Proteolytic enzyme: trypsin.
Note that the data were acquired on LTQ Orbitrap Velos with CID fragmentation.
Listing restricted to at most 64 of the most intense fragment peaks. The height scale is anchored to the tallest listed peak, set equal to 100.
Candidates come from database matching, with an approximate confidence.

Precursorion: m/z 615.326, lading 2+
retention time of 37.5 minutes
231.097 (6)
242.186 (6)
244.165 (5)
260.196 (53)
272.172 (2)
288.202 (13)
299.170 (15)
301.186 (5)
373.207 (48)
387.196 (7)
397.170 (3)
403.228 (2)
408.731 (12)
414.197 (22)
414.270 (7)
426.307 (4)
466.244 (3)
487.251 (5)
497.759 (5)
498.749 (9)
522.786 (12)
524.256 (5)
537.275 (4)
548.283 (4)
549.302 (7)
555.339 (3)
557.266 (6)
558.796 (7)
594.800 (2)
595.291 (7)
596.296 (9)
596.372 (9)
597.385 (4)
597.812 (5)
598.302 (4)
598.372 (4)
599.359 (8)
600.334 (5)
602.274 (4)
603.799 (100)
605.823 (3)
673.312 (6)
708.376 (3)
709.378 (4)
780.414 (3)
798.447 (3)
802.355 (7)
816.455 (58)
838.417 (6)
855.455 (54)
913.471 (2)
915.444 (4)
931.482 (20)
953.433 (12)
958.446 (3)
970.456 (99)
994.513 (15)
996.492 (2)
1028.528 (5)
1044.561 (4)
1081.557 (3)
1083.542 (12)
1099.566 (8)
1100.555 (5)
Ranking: {"NAIDPSRTDIK": "99%"}
PTMs: none
Molecular formula: C51H88N16O19
Monoisotopic mass: 1228.6412 Da
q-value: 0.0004
Measured neutral mass: 1228.637 Da
Order taken from the database: N1-A2, P5-D9
Identified fragments: 260.196: y2+, 816.455: y7+, 408.731: y7++, 931.482: y8+, 466.244: y8++, 1044.561: y9+, 522.786: y9++, 299.170: b3+, 414.197: b4+, 970.456: b9+, 1083.542: b10+, 242.186: y2-H2O+, 798.447: y7-H2O+, 913.471: y8-H2O+, 549.302: y10-H2O++, 397.170: b4-NH3+, 953.433: b9-NH3+, 557.266: internal-PSRTD